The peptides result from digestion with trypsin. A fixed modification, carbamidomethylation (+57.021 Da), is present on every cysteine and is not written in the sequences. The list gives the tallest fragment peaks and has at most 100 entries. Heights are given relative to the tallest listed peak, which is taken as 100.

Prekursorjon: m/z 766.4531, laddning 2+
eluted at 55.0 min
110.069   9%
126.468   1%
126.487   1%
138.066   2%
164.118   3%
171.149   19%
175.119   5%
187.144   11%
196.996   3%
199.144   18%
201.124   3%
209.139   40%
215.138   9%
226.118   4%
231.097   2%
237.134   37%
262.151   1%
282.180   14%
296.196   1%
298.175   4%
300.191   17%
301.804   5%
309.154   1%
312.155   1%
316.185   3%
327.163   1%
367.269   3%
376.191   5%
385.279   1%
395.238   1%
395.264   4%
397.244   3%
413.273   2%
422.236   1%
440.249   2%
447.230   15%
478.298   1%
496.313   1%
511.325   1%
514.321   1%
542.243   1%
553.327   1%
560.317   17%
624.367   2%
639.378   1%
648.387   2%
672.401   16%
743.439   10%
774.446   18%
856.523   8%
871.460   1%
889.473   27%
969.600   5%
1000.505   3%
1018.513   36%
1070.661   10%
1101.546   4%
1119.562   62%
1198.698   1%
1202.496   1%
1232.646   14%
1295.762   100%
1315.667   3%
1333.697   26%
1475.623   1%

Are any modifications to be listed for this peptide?
The answer is no.

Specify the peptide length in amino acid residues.
14 residues long.

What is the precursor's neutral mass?
1530.892 Da = 2 × (m/z − 1.00728).

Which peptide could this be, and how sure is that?
HVPQTLLAPSLSLR
Confidence: 99%

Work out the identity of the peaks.
110.07: imm(H); 175.12: y1; 209.14: a2; 237.13: b2; 282.18: int(LAP); 298.18: int(PSL); 309.15: int(PQT-H2O); 327.16: int(PQT); 395.24: b7²⁺; 395.26: int(LLAP); 422.24: b8-NH3²⁺; 440.25: int(PQTL); 624.37: int(PQTLLA); 639.38: y12-H2O²⁺; 648.39: y12²⁺; 672.40: y6; 743.44: y7; 856.52: y8; 969.60: y9; 1070.66: y10; 1198.70: y11; 1295.76: y12